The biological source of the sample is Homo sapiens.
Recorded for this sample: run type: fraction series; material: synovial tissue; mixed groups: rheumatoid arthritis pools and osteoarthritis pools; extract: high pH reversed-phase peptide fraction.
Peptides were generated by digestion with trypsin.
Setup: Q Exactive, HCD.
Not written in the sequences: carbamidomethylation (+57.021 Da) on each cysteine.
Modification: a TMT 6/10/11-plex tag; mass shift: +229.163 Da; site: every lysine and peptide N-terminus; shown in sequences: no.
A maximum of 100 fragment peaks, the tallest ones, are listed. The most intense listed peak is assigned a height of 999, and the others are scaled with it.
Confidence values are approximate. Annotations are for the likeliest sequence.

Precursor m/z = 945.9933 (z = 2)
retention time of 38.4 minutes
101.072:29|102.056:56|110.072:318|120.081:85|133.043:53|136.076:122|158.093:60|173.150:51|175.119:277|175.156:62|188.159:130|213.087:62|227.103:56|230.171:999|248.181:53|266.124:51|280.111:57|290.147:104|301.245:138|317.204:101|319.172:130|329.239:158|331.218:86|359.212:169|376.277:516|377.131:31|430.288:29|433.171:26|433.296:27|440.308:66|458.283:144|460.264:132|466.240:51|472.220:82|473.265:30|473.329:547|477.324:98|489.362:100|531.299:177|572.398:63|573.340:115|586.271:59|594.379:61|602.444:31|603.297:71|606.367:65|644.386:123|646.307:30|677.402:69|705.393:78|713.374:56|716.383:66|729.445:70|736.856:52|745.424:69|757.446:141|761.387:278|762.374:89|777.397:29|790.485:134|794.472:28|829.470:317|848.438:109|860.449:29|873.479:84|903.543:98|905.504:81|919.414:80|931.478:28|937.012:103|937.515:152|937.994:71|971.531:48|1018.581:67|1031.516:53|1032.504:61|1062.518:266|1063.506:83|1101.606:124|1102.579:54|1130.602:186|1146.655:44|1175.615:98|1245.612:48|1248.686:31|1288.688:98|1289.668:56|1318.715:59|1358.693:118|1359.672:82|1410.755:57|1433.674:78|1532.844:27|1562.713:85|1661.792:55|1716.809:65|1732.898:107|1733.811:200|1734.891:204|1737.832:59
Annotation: 175.12 [y1]; 466.24 [y3]; 603.30 [y4]; 716.38 [y5]; 829.47 [y6]; 1031.52 [y8]; 1130.60 [y9]; 1245.61 [y10]; 1433.67 [y12]; 329.24 [b1]; 458.28 [b2]; 761.39 [b5]; 860.45 [b6]; 1062.52 [b8]; 1175.62 [b9]; 1288.69 [b10]; 713.37 [b11(2+)]; 777.40 [b12(2+)]; 158.09 [y1-NH3]; 586.27 [y4-NH3]; 301.25 [a1]; 430.29 [a2]; 101.07 [Imm-Q]; 102.06 [Imm-E]; 110.07 [Imm-H]; 136.08 [Imm-Y]; 230.17 [cleaved tag]
Likeliest peptide: VESTDVSDLLHQYR (99%)
Modified residues: only the fixed ones | Molecular formula: C79[13C]4H132N21[15N]O28 | Calculated mass: 1889.9686 Da | Error: +1.8 ppm | Intensity explained: 38% | Backbone bonds with an ion: 11 of 13 | Protein match: Proteasome subunit beta type-8 (PSMB8, P28062) | Observed mass: 1889.972 Da | Order not shown by the fragments: S3-T4, S7-D8